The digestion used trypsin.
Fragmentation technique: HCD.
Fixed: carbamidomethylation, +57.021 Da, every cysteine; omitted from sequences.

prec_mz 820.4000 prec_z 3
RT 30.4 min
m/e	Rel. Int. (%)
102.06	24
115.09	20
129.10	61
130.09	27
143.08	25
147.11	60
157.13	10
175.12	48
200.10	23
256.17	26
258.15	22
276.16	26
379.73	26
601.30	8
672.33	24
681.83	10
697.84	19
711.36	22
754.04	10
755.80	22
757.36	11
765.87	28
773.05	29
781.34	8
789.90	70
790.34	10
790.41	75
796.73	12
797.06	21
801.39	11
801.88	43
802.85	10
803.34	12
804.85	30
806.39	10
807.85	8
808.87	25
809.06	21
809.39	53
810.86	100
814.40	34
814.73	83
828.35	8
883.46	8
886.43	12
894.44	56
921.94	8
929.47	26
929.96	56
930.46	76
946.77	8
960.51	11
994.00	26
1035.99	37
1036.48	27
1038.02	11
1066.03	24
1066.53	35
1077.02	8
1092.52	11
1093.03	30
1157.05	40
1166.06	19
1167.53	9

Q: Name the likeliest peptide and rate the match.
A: AAGEGSKAGLSPANCQSDRVNLEK, probability 0.99

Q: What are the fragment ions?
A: 147.11 = y1, 276.16 = y2, 379.73 = y6++, 960.51 = y8, 681.83 = y11++, 765.87 = y13++, 809.39 = y14++, 894.44 = y16++, 929.96 = y17++, 994.00 = y18++, 1066.03 = y20++, 754.04 = y21+++, 773.05 = y22+++, 796.73 = y23+++, 143.08 = b2, 200.10 = b3, 601.30 = b7, 672.33 = b8, 929.47 = b11, 1035.99 = b21++, 1092.52 = b22++, 1157.05 = b23++, 129.10 = y1-H2O, 130.09 = y1-NH3, 258.15 = y2-H2O, 757.36 = y13-NH3++, 115.09 = a2, 814.40 = prec-H2O+++, 814.73 = prec-NH3+++, 102.06 = imm. E, 797.06 = y23+++ 13C, 930.46 = y17++ 13C, 1066.53 = y20++ 13C